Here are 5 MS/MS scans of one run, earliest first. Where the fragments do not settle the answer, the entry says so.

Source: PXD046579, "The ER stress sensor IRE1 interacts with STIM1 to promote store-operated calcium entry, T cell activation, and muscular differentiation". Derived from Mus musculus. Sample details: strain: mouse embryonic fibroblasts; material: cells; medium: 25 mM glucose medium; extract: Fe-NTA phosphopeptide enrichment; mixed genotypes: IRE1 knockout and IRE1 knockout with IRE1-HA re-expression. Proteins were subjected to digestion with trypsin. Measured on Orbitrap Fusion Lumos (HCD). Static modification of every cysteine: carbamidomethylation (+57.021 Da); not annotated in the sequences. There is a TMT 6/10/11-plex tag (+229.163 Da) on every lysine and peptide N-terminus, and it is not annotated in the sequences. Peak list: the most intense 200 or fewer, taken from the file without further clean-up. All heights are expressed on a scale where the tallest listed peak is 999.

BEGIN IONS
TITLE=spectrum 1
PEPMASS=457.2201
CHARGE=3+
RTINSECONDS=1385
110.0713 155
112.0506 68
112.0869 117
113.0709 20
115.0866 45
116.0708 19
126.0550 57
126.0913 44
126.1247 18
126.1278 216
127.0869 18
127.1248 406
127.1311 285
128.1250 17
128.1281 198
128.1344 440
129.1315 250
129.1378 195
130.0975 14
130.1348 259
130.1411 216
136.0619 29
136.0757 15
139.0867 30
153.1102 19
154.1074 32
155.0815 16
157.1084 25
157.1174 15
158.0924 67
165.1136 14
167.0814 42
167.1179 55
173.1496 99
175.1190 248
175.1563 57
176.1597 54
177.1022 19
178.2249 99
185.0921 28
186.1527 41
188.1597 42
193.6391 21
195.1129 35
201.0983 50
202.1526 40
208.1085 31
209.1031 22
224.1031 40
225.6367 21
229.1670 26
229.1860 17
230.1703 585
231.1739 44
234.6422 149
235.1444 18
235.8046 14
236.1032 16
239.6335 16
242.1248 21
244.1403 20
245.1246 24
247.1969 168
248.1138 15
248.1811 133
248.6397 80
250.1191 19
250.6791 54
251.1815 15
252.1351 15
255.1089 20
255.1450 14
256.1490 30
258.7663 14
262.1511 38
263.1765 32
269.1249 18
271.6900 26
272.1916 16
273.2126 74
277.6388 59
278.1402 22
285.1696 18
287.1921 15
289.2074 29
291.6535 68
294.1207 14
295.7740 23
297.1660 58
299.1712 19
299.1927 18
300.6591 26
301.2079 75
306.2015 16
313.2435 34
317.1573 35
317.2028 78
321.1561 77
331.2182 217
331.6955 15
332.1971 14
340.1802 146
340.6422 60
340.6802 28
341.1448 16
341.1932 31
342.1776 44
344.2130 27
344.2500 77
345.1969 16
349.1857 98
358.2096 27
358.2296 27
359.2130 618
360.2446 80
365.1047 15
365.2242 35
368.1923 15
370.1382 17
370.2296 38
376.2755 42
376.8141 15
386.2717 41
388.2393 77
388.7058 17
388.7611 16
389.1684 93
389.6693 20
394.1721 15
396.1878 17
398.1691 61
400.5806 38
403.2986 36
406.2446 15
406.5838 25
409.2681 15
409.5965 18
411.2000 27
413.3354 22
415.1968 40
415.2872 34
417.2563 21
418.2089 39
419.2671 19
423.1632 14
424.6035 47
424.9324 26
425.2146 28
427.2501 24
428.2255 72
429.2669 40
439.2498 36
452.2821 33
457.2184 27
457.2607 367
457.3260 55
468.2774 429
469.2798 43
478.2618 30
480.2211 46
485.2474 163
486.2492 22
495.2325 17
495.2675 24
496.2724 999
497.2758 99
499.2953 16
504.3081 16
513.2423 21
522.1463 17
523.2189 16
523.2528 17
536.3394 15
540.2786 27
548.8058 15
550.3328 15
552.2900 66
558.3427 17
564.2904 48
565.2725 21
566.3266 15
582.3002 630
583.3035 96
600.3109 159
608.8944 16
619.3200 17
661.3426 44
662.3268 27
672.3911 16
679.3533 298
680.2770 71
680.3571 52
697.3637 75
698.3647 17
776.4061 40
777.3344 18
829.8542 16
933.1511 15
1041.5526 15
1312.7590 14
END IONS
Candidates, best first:
1) EHPPPGS[Phospho]PSR 98%
Precursor error: -0.4 ppm
Assignments: 496.2724 b2 | 582.3002 y6-H3PO4 | 359.2130 b1 | 230.1703 intact tag | 128.1344 reporter ion | 468.2774 a2 | 127.1248 reporter ion | 679.3533 y7-H3PO4 | 127.1311 reporter ion | 130.1348 reporter ion | 129.1315 reporter ion | 175.1190 y1 | 331.2182 a1 | 126.1278 reporter ion | 130.1411 reporter ion | 128.1281 reporter ion | 129.1378 reporter ion | 485.2474 y5-H3PO4 | 110.0713 immonium H | 340.1802 y7-H3PO4++ | 112.0869 immonium R-NH3 | 497.2758 b2 M+1 | 349.1857 internal PPPG | 583.3035 y6-H3PO4 M+1 | 389.1684 y7++ | 248.6397 b2++ | 428.2255 y4-H3PO4 | 680.2770 y6 | 291.6535 y6-H3PO4++ | 158.0924 y1-NH3 | 340.6422 y6++ | 297.1660 b3++ | 167.1179 internal PP-CO | 680.3571 y7-H3PO4 M+1 | 342.1776 y3-NH3 | 231.1739 intact tag M+1 | 469.2798 a2 M+1 | 167.0814 internal PS-H2O | 776.4061 y8-H3PO4 | 262.1511 y2 | 195.1129 internal PP | 341.1932 y3-H2O | 478.2618 b2-H2O | 185.0921 internal PS | 340.6802 y7-H3PO4++ M+1 | 457.2184 prec+++ | 157.1084 y1-H2O | 245.1246 y2-NH3 | 486.2492 y5-H3PO4 M+1 | 389.6693 y7++ M+1 | 244.1403 y2-H2O | 777.3344 y7 | 126.1247 reporter ion | 127.0869 internal PG-CO | 388.7058 y8-H3PO4++ | 128.1250 reporter ion | 239.6335 b2-H2O++ | 341.1448 y6++ M+1 | 155.0815 internal PG | 252.1351 internal PPG

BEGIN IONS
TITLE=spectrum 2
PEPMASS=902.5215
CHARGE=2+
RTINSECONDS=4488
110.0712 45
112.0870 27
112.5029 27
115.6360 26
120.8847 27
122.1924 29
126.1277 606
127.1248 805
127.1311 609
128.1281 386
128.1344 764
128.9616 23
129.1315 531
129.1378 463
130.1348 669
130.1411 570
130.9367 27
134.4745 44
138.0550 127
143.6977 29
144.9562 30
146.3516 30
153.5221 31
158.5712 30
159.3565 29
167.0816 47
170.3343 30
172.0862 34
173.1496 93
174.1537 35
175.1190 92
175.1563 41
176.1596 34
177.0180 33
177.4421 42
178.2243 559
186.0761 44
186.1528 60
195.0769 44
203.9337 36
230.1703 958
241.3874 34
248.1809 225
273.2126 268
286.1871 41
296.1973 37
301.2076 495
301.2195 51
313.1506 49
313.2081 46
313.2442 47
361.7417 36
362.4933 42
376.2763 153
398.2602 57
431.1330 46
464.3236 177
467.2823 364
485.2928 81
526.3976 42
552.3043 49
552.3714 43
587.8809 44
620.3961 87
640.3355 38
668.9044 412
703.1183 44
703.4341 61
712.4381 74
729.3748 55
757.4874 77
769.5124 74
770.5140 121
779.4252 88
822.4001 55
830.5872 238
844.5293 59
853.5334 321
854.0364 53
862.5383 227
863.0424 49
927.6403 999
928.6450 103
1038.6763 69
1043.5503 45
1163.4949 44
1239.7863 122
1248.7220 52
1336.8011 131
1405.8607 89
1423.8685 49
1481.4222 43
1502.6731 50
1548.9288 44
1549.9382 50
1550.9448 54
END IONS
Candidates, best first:
1) APS[Phospho]PSQPPKK 99%
Precursor error: +1.1 ppm
Assignments: 927.6403 y4 | 230.1703 intact tag | 127.1248 reporter ion | 128.1344 reporter ion | 130.1348 reporter ion | 127.1311 reporter ion | 126.1277 reporter ion | 130.1411 reporter ion | 129.1315 reporter ion | 301.2076 b1 | 129.1378 reporter ion | 128.1281 reporter ion | 467.2823 b3-H3PO4 | 853.5334 prec-H3PO4++ | 273.2126 a1 | 830.5872 y3 | 376.2763 y1 | 1239.7863 y7 | 928.6450 y4 M+1 | 1405.8607 y9-H3PO4 | 779.4252 b6-H3PO4 | 620.3961 y7++ | 1038.6763 y5-NH3 | 703.4341 y9-H3PO4++ | 398.2602 b2 | 854.0364 prec-H3PO4++ M+1 | 313.1506 internal PSQ | 552.3714 internal PPK

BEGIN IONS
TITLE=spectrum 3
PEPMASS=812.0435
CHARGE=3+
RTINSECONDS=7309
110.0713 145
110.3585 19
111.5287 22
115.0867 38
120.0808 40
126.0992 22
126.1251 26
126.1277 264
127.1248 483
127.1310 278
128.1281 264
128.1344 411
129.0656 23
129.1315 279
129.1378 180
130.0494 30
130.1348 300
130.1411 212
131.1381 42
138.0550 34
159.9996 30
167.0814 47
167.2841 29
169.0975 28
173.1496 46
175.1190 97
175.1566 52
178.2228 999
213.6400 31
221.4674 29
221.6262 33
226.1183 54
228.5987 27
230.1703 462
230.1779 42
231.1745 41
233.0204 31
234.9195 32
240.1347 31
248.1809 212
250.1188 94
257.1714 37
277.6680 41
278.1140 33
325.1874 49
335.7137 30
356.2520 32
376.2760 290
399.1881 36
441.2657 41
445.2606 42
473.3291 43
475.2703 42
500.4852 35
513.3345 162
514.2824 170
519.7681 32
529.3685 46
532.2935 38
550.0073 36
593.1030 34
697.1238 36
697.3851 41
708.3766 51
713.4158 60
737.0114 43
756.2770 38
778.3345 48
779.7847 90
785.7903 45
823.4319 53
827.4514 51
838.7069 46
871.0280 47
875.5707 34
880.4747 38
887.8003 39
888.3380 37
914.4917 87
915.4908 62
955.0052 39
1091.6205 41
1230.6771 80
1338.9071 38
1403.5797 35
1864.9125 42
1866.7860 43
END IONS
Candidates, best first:
1) TNSPS[Phospho]IS[Phospho]PSM[Oxidation]LSNAEHK 40%
2) TNS[Phospho]PSIS[Phospho]PSM[Oxidation]LSNAEHK 15%
3) TNS[Phospho]PSISPSM[Oxidation]LS[Phospho]NAEHK 10%
4) TNS[Phospho]PS[Phospho]ISPSM[Oxidation]LSNAEHK 10%
Localization is not certain.
Assignments for the leading candidate: 127.1248 reporter ion | 230.1703 intact tag | 128.1344 reporter ion | 130.1348 reporter ion | 376.2760 y1 | 129.1315 reporter ion | 127.1310 reporter ion | 128.1281 reporter ion | 126.1277 reporter ion | 130.1411 reporter ion | 129.1378 reporter ion | 513.3345 y2 | 110.0713 immonium H | 914.4917 y6 | 915.4908 y6 M+1 | 713.4158 y4 | 827.4514 y5 | 778.3345 b5-H2O | 131.1381 reporter ion | 445.2606 b2 | 231.1745 intact tag M+1 | 532.2935 b3 | 257.1714 y2++ | 126.1251 reporter ion

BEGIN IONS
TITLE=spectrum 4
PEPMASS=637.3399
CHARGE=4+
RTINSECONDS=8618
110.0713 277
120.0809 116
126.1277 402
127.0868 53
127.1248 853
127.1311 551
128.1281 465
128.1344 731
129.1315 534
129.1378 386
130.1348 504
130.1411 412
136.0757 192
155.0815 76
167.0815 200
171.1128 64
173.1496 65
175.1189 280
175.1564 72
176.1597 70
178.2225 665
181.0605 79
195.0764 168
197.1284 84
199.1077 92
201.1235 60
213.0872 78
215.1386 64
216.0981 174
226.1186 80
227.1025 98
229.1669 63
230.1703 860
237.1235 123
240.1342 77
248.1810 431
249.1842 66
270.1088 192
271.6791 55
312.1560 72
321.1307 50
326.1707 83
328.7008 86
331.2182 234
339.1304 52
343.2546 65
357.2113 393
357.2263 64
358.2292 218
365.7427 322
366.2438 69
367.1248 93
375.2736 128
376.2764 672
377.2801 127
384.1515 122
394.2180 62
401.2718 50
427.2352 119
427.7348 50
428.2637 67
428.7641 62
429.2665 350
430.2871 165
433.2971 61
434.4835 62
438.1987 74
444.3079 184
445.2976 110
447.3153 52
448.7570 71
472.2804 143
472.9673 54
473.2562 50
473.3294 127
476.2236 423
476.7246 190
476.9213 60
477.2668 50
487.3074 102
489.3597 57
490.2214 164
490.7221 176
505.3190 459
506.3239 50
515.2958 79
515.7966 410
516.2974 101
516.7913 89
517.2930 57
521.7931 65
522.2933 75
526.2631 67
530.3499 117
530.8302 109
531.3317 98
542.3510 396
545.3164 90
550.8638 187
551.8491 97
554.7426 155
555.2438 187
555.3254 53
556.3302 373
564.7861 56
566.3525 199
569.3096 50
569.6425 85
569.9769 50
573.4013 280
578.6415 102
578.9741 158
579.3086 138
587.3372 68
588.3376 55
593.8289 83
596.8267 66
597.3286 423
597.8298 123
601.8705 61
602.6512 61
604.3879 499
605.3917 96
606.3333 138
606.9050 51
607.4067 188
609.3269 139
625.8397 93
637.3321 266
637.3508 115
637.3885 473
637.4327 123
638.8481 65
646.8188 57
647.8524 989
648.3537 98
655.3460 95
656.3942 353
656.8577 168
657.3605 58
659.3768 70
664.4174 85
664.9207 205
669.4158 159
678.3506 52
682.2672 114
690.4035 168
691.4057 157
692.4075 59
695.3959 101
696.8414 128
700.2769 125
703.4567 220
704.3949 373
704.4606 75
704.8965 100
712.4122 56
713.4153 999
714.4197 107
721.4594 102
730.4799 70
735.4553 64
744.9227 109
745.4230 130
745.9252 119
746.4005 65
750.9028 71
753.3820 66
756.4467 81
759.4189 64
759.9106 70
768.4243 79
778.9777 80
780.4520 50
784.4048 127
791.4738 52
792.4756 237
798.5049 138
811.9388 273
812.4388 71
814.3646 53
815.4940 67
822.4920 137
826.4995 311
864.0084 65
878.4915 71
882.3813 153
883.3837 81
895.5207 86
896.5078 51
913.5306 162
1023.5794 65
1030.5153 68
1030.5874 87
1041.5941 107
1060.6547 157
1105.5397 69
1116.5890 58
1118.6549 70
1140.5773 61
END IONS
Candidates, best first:
1) QALNGLSQLTYSSGS[Phospho]PTKR 60%
2) QALNGLSQLTYSS[Phospho]GSPTKR 30%
Localization is not certain.
Assignments for the leading candidate: 713.4153 b5 | 647.8524 y10-H3PO4++ | 230.1703 intact tag | 127.1248 reporter ion | 128.1344 reporter ion | 127.1311 reporter ion | 129.1315 reporter ion | 130.1348 reporter ion | 128.1281 reporter ion | 597.3286 y9-H3PO4++ | 130.1411 reporter ion | 515.7966 y8-H3PO4++ | 126.1277 reporter ion | 542.3510 b3 | 129.1378 reporter ion | 704.3949 y11-H3PO4++ | 656.3942 b4 | 429.2665 b2 | 365.7427 y4++ | 826.4995 b6 | 175.1189 y1 | 811.9388 y13-H3PO4++ | 358.2292 b1 | 136.0757 immonium Y | 913.5306 b7 | 472.2804 y7-H3PO4++ | 798.5049 a6 | 696.8414 y10++ | 597.8298 y9-H3PO4++ M+1 | 714.4197 b5 M+1 | 1041.5941 b8 | 516.2974 y8-H3PO4++ M+1 | 704.8965 y11-H3PO4++ M+1 | 648.3537 y10-H3PO4++ M+1 | 1030.5874 y8-H3PO4 | 895.5207 b7-H2O | 768.4243 y12-H3PO4++ | 812.4388 y13-H3PO4++ M+1 | 730.4799 y4 | 366.2438 y4++ M+1 | 753.3820 y11++ | 1023.5794 b8-H2O | 357.2263 y4-NH3++ | 564.7861 y8++ | 896.5078 b7-NH3 | 401.2718 a2

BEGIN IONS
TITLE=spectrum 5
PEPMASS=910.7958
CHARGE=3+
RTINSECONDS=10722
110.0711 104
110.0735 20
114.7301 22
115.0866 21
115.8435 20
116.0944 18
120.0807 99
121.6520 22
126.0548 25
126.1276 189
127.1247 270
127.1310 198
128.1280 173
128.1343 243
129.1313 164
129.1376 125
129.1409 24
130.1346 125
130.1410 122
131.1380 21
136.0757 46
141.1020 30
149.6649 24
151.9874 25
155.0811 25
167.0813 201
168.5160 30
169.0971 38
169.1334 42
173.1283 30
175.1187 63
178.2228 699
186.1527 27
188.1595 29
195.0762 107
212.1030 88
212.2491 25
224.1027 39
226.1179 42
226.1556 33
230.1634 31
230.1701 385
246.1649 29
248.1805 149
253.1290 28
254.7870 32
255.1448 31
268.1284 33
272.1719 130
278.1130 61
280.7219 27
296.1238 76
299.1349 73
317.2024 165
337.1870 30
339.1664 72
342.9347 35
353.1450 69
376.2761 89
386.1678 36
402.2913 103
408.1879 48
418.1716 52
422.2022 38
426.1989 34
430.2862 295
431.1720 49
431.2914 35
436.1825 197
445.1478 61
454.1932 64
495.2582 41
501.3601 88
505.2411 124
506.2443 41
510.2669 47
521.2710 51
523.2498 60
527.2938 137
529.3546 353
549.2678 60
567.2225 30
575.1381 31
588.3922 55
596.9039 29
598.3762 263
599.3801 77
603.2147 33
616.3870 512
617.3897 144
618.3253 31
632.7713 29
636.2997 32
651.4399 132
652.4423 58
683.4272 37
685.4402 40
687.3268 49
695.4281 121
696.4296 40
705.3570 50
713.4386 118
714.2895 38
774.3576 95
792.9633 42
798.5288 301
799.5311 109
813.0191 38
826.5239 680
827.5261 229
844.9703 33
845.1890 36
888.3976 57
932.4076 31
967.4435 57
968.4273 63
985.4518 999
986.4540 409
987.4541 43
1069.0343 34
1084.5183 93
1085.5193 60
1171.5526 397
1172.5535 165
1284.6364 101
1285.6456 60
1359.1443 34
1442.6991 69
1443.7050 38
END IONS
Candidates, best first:
1) SLVSPIPS[Phospho]PTGTISVPNSCPASPR 95%
2) SLVSPIPSPT[Phospho]GTISVPNSCPASPR 5%
Localization is not certain.
Precursor error: -0.2 ppm
Assignments for the leading candidate: 985.4518 y9 | 826.5239 b6 | 616.3870 b4 | 986.4540 y9 M+1 | 1171.5526 y11 | 230.1701 intact tag | 529.3546 b3 | 798.5288 a6 | 430.2862 b2 | 127.1247 reporter ion | 598.3762 b4-H2O | 128.1343 reporter ion | 827.5261 b6 M+1 | 127.1310 reporter ion | 126.1276 reporter ion | 128.1280 reporter ion | 1172.5535 y11 M+1 | 317.2024 b1 | 129.1313 reporter ion | 617.3897 b4 M+1 | 527.2938 y5 | 272.1719 y2 | 129.1376 reporter ion | 130.1346 reporter ion | 130.1410 reporter ion | 695.4281 b5-H2O | 713.4386 b5 | 799.5311 a6 M+1 | 402.2913 a2 | 1284.6364 y12 | 774.3576 y7 | 1084.5183 y10 | 501.3601 a3 | 212.1030 internal PN | 599.3801 b4-H2O M+1 | 299.1349 internal PNS | 1442.6991 y14 | 968.4273 y9-NH3 | 175.1187 y1 | 1085.5193 y10 M+1 | 1285.6456 y12 M+1 | 967.4435 y9-H2O | 888.3976 y8 | 588.3922 a4 | 687.3268 y6 | 510.2669 y5-NH3 | 987.4541 y9 M+2 | 696.4296 b5-H2O M+1 | 685.4402 a5 | 169.0971 internal PA | 1443.7050 y14 M+1 | 431.2914 b2 M+1 | 255.1448 y2-NH3 | 141.1020 internal PA-CO | 129.1409 reporter ion | 131.1380 reporter ion